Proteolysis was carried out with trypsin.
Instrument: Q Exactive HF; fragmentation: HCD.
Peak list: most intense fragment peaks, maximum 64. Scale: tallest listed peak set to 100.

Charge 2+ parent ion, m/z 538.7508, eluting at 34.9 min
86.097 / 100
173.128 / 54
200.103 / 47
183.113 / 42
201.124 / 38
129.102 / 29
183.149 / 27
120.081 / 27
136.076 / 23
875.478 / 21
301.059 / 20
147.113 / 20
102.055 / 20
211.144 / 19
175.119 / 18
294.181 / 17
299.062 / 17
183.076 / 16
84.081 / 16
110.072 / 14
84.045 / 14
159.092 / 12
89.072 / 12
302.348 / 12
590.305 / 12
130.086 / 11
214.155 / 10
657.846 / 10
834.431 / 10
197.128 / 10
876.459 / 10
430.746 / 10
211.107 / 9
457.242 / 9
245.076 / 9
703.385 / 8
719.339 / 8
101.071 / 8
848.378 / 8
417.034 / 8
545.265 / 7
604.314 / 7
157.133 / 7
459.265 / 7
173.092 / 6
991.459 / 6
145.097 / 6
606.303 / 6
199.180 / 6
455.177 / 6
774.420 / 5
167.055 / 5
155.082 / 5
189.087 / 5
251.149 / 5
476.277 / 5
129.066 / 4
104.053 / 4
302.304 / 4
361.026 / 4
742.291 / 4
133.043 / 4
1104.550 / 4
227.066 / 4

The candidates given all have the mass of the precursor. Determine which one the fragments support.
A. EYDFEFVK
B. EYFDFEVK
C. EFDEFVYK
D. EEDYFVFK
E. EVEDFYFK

It's E: EVEDFYFK. Per candidate, the matched b and y ions number 1 for A, 1 for B, 1 for C, 3 for D and 6 for E.

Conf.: almost certain, 99%
What each peak is: E-H2O immonium at 84.05 | K-NH3 immonium at 84.08 | a(1) at 102.06 | F immonium at 120.08 | y(1)-H2O at 129.10 | y(1)-NH3 at 130.09 | Y immonium at 136.08 | y(1) at 147.11 | a(2) at 201.12 | b(2)-H2O at 211.11 | y(2) at 294.18 | b(4)-H2O at 455.18 | y(3) at 457.24 | y(4) at 604.31 | y(5) at 719.34 | y(6) at 848.38